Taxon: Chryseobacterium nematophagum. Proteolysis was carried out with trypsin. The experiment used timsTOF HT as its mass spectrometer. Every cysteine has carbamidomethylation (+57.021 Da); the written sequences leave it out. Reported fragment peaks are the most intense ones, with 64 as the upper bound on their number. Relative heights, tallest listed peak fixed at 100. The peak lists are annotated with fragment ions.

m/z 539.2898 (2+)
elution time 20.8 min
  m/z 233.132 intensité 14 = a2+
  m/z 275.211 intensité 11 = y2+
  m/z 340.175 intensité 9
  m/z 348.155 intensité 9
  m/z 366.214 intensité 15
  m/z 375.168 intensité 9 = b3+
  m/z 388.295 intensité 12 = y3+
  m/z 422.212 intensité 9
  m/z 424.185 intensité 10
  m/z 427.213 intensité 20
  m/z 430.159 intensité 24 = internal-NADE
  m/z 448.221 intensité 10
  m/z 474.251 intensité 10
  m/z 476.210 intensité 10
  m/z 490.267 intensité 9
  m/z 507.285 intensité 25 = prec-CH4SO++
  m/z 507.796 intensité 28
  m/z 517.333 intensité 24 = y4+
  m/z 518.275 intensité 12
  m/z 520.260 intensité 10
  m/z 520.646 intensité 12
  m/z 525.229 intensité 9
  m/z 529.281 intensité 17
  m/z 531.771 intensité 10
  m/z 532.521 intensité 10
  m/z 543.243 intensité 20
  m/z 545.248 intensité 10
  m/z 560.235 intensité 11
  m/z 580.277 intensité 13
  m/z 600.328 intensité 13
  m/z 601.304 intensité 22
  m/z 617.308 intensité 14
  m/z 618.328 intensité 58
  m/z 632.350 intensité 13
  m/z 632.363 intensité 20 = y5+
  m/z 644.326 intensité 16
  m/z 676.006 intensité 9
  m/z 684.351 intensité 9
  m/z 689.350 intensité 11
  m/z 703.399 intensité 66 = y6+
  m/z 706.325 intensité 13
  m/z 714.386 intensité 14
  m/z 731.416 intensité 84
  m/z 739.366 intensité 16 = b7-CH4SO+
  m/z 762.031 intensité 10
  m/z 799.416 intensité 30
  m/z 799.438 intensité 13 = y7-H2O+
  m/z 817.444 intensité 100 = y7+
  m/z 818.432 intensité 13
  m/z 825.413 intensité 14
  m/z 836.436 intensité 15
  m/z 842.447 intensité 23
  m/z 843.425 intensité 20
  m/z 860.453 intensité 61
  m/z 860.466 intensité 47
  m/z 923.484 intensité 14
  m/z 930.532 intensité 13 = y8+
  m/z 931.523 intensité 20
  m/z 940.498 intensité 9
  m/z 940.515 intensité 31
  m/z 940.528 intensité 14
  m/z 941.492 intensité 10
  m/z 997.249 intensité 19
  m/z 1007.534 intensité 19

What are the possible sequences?
M(+15.99)INADELKK 99%
Probably co-isolated: AFELNSNRK (2+), giving b3+ 348.155, y6+ 731.416, y7+ 860.466, y8+ 1007.534